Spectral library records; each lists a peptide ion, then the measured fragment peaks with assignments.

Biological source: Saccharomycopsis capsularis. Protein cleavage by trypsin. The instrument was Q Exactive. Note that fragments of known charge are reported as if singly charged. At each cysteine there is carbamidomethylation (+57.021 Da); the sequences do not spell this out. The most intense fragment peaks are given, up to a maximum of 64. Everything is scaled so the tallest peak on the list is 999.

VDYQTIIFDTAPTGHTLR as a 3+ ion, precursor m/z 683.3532
    101.071:51 [immonium Q]
    110.071:32 [immonium H]
    120.080:150 [immonium F]
    129.101:24
    136.075:596 [immonium Y]
    169.096:60 [internal-AP]
    171.112:21
    175.118:55 [y1]
    181.096:87
    187.107:72 [a2]
    187.143:141 [internal-TI-CO]
    189.086:19 [internal-DT-CO]
    197.127:23 [internal-TI-H2O]
    199.070:25 [internal-DT-H2O]
    199.179:58 [internal-II-CO]
    212.102:59 [internal-QT-H2O]
    213.085:22
    215.102:118 [b2]
    215.138:150 [internal-TI]
    217.081:29 [internal-DT]
    227.174:24 [internal-II]
    230.113:30 [internal-QT]
    233.164:54
    251.101:64 [internal-DY-CO]
    263.101:59 [internal-FD]
    270.107:40
    275.102:26
    279.096:21 [internal-DY]
    288.201:22 [y2]
    292.128:140 [internal-YQ]
    325.185:24
    328.221:23 [internal-TII]
    346.137:54 [internal-FDT-H2O]
    359.028:19
    364.148:37 [internal-FDT]
    375.164:48
    376.181:56 [internal-IFD]
    378.166:21 [b3]
    389.181:19
    389.249:29 [y3]
    393.178:35
    395.188:22
    407.156:24 [internal-DYQ]
    417.173:24
    488.246:19
    490.189:48
    518.845:18
    526.307:22 [y4]
    534.769:20 [y10²⁺]
    583.325:64 [y5]
    589.254:22 [b5-H2O]
    603.268:22
    608.309:46 [y11²⁺]
    665.349:18
    737.394:20
    763.417:20 [y7-H2O]
    764.409:23 [y7-NH3]
    781.425:999 [y7]
    852.463:164 [y8]
    948.521:22
    953.510:121 [y9]
    1068.531:116 [y10]
    1215.599:167 [y11]
    1328.665:62 [y12]
ID confidence: firm, 99%

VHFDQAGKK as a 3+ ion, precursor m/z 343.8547
    101.072:60 [immonium Q]
    110.071:731 [immonium H]
    120.081:659 [immonium F]
    129.066:24 [internal-AG]
    129.102:999 [y1-H2O]
    130.086:289 [y1-NH3]
    138.066:24
    141.102:38
    143.118:109
    143.645:21
    147.112:382 [y1]
    155.081:61
    158.092:26
    164.118:99
    166.061:380
    166.618:90 [y3²⁺]
    169.097:25
    171.113:66
    174.087:24
    175.119:144
    176.118:22
    183.076:23
    186.123:352 [internal-GK]
    202.137:35 [y4²⁺]
    204.135:82
    209.140:125 [a2]
    212.118:22
    214.127:37
    217.097:66
    219.100:24
    220.107:273
    235.108:43
    237.134:583 [b2]
    243.096:38
    244.092:26 [internal-DQ]
    257.139:67 [internal-HF-CO]
    257.162:64 [internal-AGK]
    285.134:149 [internal-HF]
    288.202:339
    299.168:48
    301.187:169
    305.155:55
    314.220:42 [y3-H2O]
    315.204:38 [y3-NH3]
    318.151:29
    332.228:290 [y3]
    372.223:83
    382.149:123
    384.204:124 [b3]
    386.203:38
    391.165:25
    400.161:100 [internal-HFD]
    403.265:135 [y4]
    417.187:104
    465.741:24 [y8²⁺]
    499.230:178 [b4]
    514.296:294 [y5-NH3]
    516.260:51
    517.268:111
    528.219:49 [internal-HFDQ]
    588.310:135
    627.282:25 [b5]
    646.344:58 [y6]
    997.331:23
ID confidence: firm, 99%

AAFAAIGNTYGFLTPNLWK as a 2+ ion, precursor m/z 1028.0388
    115.087:68 [a2]
    120.081:759 [immonium F]
    129.102:48 [y1-H2O]
    136.076:323 [immonium Y]
    143.082:73 [b2]
    147.112:79 [y1]
    157.134:38
    159.091:82 [immonium W]
    169.097:122
    175.119:81
    191.117:94 [internal-AF-CO]
    195.076:45
    212.102:245 [internal-PN]
    214.118:174
    216.097:50 [internal-NT]
    217.133:59
    219.112:271 [internal-AF]
    230.113:148
    245.127:283
    256.165:52 [internal-AAI]
    257.160:84
    273.119:42 [internal-GNT]
    282.179:40
    285.155:325 [internal-IGN]
    290.149:962 [b3]
    316.164:330 [y2-NH3]
    318.144:41
    325.187:215 [internal-PNL]
    327.202:57
    333.191:497 [y2]
    358.211:85
    361.186:831 [b4]
    364.131:94
    377.180:49
    387.201:338
    389.178:36
    398.239:84
    404.228:440 [a5]
    426.235:53 [internal-LTPN]
    429.250:188 [y3-NH3]
    432.223:832 [b5]
    446.274:145 [y3]
    461.251:53
    474.272:46
    489.243:85
    500.285:52
    511.263:131 [internal-PNLW]
    517.310:78 [a6]
    545.305:60 [b6]
    560.317:57 [y4]
    645.326:45
    657.369:999 [y5]
    758.421:188 [y6]
    759.403:75
    871.488:80
    872.505:47
    906.431:101
    1019.521:38 [p-NH3²⁺]
    1020.509:49
    1075.584:240 [y9]
    1148.559:54
    1238.642:62 [y10]
    1510.752:60 [y13]
    1511.730:69
ID confidence: firm, 99%

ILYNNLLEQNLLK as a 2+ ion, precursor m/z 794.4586
    120.081:60
    129.102:115 [y1-H2O]
    130.086:136 [y1-NH3]
    136.075:760 [immonium Y]
    147.113:224 [y1]
    183.113:82
    199.180:999 [a2]
    200.139:101 [internal-NL-CO]
    227.175:640 [b2]
    228.134:106 [internal-NL]
    229.093:127 [internal-NN]
    233.091:70
    243.109:48 [internal-QN]
    249.159:108 [internal-LY-CO]
    260.196:172 [y2]
    261.086:53
    277.154:48 [internal-LY]
    278.113:321 [internal-YN]
    279.169:47
    296.196:35
    325.150:37
    341.216:81 [internal-NLL]
    342.176:146 [internal-NNL]
    345.215:43
    354.141:74 [internal-EQN-H2O]
    372.150:33 [internal-EQN]
    373.280:74 [y3]
    375.128:75
    391.196:67 [internal-LYN]
    392.155:100 [internal-YNN]
    410.238:40
    439.230:54
    443.189:43
    455.258:40 [internal-NNLL]
    460.216:44
    467.223:36
    477.245:63
    485.233:96 [internal-LEQN]
    487.319:161 [y4]
    488.211:82
    505.238:52 [internal-LYNN]
    556.273:85
    573.301:121
    584.268:63
    597.371:37
    598.340:119
    601.296:134 [b5-NH3]
    615.379:147 [y5]
    618.318:56 [b5]
    686.382:53
    711.390:35
    714.373:37 [b6-NH3]
    726.411:58 [y6-H2O]
    727.397:35 [y6-NH3]
    744.420:420 [y6]
    857.506:618 [y7]
    970.593:163 [y8]
    971.578:51
    1084.630:159 [y9]
    1085.609:45
    1181.637:36 [y10-NH3]
    1198.672:187 [y10]
    1361.740:100 [y11]
    1362.718:56
ID confidence: firm, 99%